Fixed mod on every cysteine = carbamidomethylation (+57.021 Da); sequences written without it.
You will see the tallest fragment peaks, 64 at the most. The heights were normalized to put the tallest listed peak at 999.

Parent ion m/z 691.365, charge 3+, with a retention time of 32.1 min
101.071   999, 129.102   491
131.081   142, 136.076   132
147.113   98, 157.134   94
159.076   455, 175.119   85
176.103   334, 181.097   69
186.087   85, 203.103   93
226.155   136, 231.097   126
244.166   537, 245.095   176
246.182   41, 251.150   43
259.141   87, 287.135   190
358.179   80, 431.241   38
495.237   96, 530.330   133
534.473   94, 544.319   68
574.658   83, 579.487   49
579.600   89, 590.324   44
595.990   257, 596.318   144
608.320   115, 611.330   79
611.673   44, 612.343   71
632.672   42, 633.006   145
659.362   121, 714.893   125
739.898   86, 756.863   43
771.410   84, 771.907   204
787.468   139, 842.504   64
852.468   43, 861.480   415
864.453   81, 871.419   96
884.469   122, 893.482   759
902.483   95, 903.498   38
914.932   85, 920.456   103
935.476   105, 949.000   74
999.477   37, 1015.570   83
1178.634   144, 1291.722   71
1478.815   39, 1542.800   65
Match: TGQPM[+15.9949]IHIYLDKETGKPK [99%]
Mods: oxidation on M5
Theoretical neutral mass: 2071.0772 Da
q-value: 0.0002
Source protein: RNA-binding protein EWS (Ewsr1, Q61545)
Residues: 392-409
Organism: Mus musculus
Residues whose order the peaks leave open: T1-G2, P4-I6, L10-D11, K12-E13, T14-K16
Peak identities: 147.113 (y1); 244.166 (y2); 530.330 (y5); 787.468 (y7); 1015.570 (y9); 1178.634 (y10); 1291.722 (y11); 714.893 (y12^2+); 893.482 (y15^2+); 595.990 (y15^3+); 159.076 (b2); 287.135 (b3); 129.102 (y1-18); 226.155 (y2-18); 861.480 (y15-64^2+); 949.000 (y16-17^2+); 131.081 (a2); 259.141 (a3); 358.179 (PM[+15.9949]I internal); 495.237 (PM[+15.9949]IH internal); 608.320 (PM[+15.9949]IHI internal); 101.071 (imm. Q); 136.076 (imm. Y)

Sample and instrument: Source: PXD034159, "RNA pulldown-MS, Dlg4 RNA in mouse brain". The sample under study is from Mus musculus. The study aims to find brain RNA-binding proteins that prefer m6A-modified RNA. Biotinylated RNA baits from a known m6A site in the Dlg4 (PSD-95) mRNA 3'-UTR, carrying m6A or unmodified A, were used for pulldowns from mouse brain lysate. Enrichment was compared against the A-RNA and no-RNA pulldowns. The sample: material: brain lysate; extract: RNA pulldown eluate (biotin elution). Cleaved with trypsin. Spectra from Q Exactive HF.